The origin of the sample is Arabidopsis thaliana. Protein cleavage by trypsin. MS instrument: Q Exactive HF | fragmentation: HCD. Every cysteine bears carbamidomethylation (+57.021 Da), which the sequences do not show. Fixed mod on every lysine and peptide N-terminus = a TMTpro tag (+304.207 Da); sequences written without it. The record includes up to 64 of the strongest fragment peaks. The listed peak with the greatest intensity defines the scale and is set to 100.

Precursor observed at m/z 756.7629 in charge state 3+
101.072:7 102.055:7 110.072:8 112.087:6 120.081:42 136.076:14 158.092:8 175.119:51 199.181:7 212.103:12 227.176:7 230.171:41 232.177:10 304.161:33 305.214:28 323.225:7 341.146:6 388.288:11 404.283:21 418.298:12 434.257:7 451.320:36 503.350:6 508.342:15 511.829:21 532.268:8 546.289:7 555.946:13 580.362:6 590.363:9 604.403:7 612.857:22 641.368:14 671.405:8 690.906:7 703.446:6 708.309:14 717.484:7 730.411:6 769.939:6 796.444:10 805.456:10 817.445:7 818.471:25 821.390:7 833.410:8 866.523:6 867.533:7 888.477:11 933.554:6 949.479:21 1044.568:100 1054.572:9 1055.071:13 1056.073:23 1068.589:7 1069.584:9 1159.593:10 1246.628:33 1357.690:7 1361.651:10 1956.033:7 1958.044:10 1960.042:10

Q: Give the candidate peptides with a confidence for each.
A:
1. GKIDSN[Deamidated]GVASALLEER (prob. 0.99)

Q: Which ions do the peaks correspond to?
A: 102.055 is immonium E | 112.087 is immonium R-NH3 | 158.092 is y1-NH3 | 175.119 is y1 | 304.161 is y2 | 305.214 is whole tag | 511.829 is b4 2+ | 546.289 is y4 | 612.857 is b6 2+ | 641.368 is b7 2+ | 690.906 is b8 2+ | 730.411 is y6 | 769.939 is b10 2+ | 796.444 is b11-H2O 2+ | 805.456 is b11 2+ | 817.445 is y7 | 888.477 is y8 | 1044.568 is y10 | 1159.593 is y11 | 1246.628 is y12 | 1361.651 is y13

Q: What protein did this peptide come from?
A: Mitochondrial import receptor subunit TOM40-1 (TOM40-1, Q9LHE5), residues 265 to 280; number of other genes with the same peptide: 2.